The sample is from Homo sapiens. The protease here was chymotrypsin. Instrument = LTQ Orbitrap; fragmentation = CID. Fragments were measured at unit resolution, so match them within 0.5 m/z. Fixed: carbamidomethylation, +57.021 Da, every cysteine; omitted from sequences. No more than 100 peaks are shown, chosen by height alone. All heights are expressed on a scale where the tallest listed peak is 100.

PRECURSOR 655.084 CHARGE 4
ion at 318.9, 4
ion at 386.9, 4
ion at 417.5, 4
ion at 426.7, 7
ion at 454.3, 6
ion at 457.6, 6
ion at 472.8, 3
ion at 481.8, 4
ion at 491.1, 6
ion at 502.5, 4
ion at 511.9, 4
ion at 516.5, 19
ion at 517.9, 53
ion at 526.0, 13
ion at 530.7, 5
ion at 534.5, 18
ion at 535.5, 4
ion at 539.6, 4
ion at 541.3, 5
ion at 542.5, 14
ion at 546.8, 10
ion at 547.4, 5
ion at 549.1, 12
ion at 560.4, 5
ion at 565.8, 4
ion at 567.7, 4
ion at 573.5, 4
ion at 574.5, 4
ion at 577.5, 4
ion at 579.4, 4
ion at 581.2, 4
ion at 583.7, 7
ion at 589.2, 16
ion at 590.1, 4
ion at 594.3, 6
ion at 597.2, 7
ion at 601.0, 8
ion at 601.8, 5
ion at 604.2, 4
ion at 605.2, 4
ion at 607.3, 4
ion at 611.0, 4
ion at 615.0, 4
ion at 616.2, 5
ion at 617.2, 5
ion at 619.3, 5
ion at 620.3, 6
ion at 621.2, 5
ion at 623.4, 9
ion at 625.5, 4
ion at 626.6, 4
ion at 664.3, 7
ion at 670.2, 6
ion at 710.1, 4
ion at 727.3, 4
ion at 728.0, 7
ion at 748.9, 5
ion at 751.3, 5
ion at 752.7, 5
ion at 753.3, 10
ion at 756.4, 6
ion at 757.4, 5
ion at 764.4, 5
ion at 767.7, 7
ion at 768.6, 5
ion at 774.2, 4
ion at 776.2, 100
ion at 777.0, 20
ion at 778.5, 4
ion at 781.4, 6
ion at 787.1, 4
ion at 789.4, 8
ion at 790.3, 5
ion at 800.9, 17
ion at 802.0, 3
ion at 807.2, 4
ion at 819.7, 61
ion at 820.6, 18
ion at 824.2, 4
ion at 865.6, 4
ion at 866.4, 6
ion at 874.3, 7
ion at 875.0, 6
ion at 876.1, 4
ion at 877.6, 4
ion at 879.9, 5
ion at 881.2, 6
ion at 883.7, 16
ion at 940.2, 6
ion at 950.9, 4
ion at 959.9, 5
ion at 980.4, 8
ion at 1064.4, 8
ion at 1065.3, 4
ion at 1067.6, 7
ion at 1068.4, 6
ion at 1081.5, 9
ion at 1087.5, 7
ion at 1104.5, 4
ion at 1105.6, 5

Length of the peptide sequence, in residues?
It contains 23 residues.

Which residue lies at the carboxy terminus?
Y (tyrosine).

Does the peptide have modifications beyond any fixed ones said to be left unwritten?
Nope.

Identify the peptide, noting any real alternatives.
GCVHPISTQSPDLEPILRHGIQY 0.99

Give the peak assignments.
454.3 b4, 517.9 y13+++, 534.5 b10++, 546.8 y14+++, 549.1 y9++, 623.4 y16+++, 664.3 b6, 751.3 b7, 776.2 y13++, 800.9 b15-H2O++ or y21+++, 819.7 y14++, 883.7 y15++, 980.4 b9, 1067.6 b10, 1068.4 b10 isotope

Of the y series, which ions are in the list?
y9, y13, y14, y15 and y16.

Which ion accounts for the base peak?
m/z 776.2 is assigned as y13++, that is, the last 13 residues (PDLEPILRHGIQY), charge 2+.

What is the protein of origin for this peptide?
Kininogen-1 (KNG1, P01042), residues 144 to 166.

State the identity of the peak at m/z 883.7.
At m/z 883.7: y15++, corresponding to the last 15 residues (QSPDLEPILRHGIQY), charge 2+.